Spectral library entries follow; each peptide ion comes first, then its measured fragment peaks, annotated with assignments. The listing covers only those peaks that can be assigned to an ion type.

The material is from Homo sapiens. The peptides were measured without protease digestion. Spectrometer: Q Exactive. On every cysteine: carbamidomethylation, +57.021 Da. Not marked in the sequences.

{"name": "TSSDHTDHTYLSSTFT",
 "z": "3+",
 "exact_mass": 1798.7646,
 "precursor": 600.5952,
 "data": [[102.056, 13, "y1-H2O"], [110.072, 12, "imm H"], [120.066, 44, "y1"], [120.081, 100, "imm F"], [136.076, 7, "imm Y"], [161.093, 8, "a2"], [171.077, 3, "b2-H2O"], [189.087, 6, "b2"], [201.124, 3, "LS internal"], [249.124, 12, "y2-H2O"], [267.134, 11, "y2"], [881.339, 10, "b8"], [964.377, 11, "b9-H2O"], [982.382, 28, "b9"], [1117.454, 12, "a10"], [1127.440, 22, "b10-H2O"], [1145.447, 42, "b10"], [1230.542, 8, "a11"], [1240.522, 10, "b11-H2O"], [1258.534, 53, "b11"], [1327.552, 32, "b12-H2O"], [1345.568, 29, "b12"], [1414.591, 14, "b13-H2O"], [1515.642, 16, "b14-H2O"]]}
Estimated confidence: 99%